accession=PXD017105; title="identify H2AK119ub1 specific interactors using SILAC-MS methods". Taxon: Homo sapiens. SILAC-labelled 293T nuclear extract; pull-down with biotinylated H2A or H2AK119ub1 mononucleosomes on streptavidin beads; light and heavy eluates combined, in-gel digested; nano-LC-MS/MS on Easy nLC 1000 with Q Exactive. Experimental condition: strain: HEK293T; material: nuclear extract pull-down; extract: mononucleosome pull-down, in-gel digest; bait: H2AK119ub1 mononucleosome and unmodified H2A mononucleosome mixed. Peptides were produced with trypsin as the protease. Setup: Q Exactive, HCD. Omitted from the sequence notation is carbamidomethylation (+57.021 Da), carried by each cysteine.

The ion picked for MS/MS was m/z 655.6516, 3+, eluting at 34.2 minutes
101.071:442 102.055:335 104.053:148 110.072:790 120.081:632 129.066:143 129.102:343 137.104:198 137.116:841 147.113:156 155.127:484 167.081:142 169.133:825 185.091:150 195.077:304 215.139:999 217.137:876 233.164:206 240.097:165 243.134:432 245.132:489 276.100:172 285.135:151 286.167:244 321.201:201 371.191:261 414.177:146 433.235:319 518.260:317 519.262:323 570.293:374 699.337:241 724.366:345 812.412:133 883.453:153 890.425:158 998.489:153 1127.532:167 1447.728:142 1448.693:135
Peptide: LEQM(ox)PSK(+8)EDAIEHFMK(+8) - very high
Chemical formula: C72[13C]12H133N17[15N]4O28S2
Calculated monoisotopic mass: 1963.9354 Da
Precursor error: -1.3 ppm
Matched intensity: 65%
Species: Homo sapiens
Precursor neutral mass: 1963.933 Da
Fragment matches:
101.071 442 Imm-Q
102.055 335 Imm-E
104.053 148 Imm-M
110.072 790 Imm-H
120.081 632 Imm-F
129.066 143 none
129.102 343 none
137.104 198 none
137.116 841 y1-18
147.113 156 none
155.127 484 y1
167.081 142 internal PS-18
169.133 825 none
185.091 150 internal PS
195.077 304 none
215.139 999 a2
217.137 876 none
233.164 206 none
240.097 165 none
243.134 432 b2
245.132 489 none
276.100 172 internal QM(ox)
285.135 151 internal HF
286.167 244 y2
321.201 201 internal PSK(+8)
371.191 261 b3
414.177 146 internal EHF
433.235 319 y3
518.260 317 none
519.262 323 none
570.293 374 y4
699.337 241 y5
724.366 345 y12^2
812.412 133 y6
883.453 153 y7
890.425 158 none
998.489 153 y8
1127.532 167 y9
1447.728 142 y12
1448.693 135 none